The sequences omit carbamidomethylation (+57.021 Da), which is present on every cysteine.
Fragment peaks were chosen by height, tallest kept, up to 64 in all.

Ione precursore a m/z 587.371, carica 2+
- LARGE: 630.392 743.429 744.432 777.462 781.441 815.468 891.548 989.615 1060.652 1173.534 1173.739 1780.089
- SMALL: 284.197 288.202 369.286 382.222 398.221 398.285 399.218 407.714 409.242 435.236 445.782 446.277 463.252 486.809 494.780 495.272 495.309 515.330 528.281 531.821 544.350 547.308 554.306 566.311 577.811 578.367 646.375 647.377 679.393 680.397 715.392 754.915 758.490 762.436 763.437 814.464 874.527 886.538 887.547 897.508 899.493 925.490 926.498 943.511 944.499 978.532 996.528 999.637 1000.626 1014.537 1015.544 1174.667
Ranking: {"IAVIFK(+86.04)QLR": 0.90}
Modifications: hydroxyisobutyrylation on K6 | Chemical formula: C56H96N14O13 | Intensity explained: 33% | Bonds covered: 8 of 8 | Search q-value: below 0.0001 | From protein: ATP-dependent RNA helicase DHX29 (Dhx29, Q6PGC1) | Neutral mass: 1172.727 Da | Order not shown by the fragments: none
Peaks accounted for: 284.197 -> b3 | 288.202 -> y2 | 445.782 -> y6++ | 495.309 -> y7++ | 544.350 -> b5 | 578.367 -> precursor-H2O++ | 630.392 -> y4 | 758.490 -> b6 | 777.462 -> y5 | 886.538 -> b7 | 989.615 -> y7 | 999.637 -> b8 | 1060.652 -> y8 | 1173.739 -> precursor

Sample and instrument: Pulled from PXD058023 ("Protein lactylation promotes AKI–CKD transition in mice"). Organism: Mus musculus. Conditions of this sample: material: kidney. Enzyme: trypsin. Measured on timsTOF Pro. The peak lists were processed by MaxQuant, which moves fragments of known charge to their 1+ m/z.